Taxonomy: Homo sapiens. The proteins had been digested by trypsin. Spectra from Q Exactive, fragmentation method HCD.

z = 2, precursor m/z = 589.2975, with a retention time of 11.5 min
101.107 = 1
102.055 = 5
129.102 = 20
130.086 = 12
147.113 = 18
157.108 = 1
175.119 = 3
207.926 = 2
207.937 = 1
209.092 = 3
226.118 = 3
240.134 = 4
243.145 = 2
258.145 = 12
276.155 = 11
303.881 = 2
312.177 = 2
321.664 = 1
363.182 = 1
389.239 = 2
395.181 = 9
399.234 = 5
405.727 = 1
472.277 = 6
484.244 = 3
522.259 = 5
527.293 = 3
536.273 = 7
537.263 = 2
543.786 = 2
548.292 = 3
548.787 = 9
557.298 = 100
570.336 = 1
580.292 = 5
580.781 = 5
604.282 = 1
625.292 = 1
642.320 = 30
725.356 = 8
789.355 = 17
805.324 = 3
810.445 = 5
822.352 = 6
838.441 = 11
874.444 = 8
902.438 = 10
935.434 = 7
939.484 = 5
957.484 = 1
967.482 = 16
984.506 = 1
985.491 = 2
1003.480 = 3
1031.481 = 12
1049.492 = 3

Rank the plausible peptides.
RIEQDM[+15.9949]LEK
Conf.: 0.99
Other possibilities: n/a

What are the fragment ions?
101.107 imm. K
102.055 imm. E
129.102 y1-H2O
130.086 y1-NH3
147.113 y1
258.145 y2-H2O
276.155 y2
321.664 b5^2
389.239 y3
395.181 b6^2
399.234 b3
472.277 y4-CH4SO
527.293 b4
536.273 y4
557.298 parent-CH4SO^2
580.292 parent-H2O^2
580.781 parent-NH3^2
625.292 b5-NH3
642.320 b5
725.356 b6-CH4SO
789.355 b6
838.441 b7-CH4SO
874.444 a7
902.438 b7
957.484 y8-CH4SO
967.482 b8-CH4SO
1003.480 y8-H2O
1031.481 b8

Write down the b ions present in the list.
b3, b4, b5, b6, b7 and b8.